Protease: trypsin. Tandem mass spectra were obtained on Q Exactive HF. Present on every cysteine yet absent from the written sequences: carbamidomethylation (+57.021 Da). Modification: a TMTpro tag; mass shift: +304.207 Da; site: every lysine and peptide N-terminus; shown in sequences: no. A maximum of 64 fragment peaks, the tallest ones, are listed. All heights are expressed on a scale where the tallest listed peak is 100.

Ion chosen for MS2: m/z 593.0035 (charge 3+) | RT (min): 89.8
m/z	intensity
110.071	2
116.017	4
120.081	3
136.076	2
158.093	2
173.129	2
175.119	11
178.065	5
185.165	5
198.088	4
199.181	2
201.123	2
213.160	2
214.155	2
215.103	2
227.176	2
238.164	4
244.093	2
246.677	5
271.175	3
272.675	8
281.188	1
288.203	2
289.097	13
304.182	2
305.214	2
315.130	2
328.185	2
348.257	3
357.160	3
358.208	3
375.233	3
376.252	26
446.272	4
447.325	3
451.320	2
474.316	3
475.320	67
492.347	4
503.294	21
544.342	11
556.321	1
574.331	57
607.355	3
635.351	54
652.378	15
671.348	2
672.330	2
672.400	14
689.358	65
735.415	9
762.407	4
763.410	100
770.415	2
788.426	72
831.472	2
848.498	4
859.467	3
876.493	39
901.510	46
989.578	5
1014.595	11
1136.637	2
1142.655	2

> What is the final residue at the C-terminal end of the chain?
Arginine, R.

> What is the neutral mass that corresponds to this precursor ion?
M = (m/z − 1.00728) × 3 = 1775.989 Da.

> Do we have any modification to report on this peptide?
Negative.

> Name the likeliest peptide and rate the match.
AVCQLLVDAGASLR (99%)

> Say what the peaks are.
158.093 = y1-NH3, 173.129 = int SL-CO, 175.119 = y1, 185.165 = int LV-CO, 199.181 = int LL-CO, 201.123 = int SL, 213.160 = int LV, 215.103 = int VD, 227.176 = int LL, 244.093 = int DAG, 271.175 = y2-NH3, 288.203 = y2, 289.097 = int CQ, 305.214 = intact tag, 315.130 = int DAGA, 328.185 = int LVD, 348.257 = a1, 358.208 = y3-NH3, 375.233 = y3, 376.252 = b1, 446.272 = y4, 447.325 = a2, 475.320 = b2, 503.294 = y5, 556.321 = y6-H2O, 574.331 = y6, 607.355 = a3, 635.351 = b3, 671.348 = y7-H2O, 672.330 = y7-NH3, 689.358 = y7, 735.415 = a4, 763.410 = b4, 770.415 = y8-H2O, 788.426 = y8, 848.498 = a5, 859.467 = b5-NH3, 876.493 = b5, 901.510 = y9, 989.578 = b6, 1014.595 = y10, 1142.655 = y11

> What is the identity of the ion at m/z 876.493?
The ion b5 accounts for m/z 876.493: the first 5 residues (AVCQL), charge 1+.

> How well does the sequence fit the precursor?
The error is -0.1 ppm relative to the theoretical m/z of 593.0036.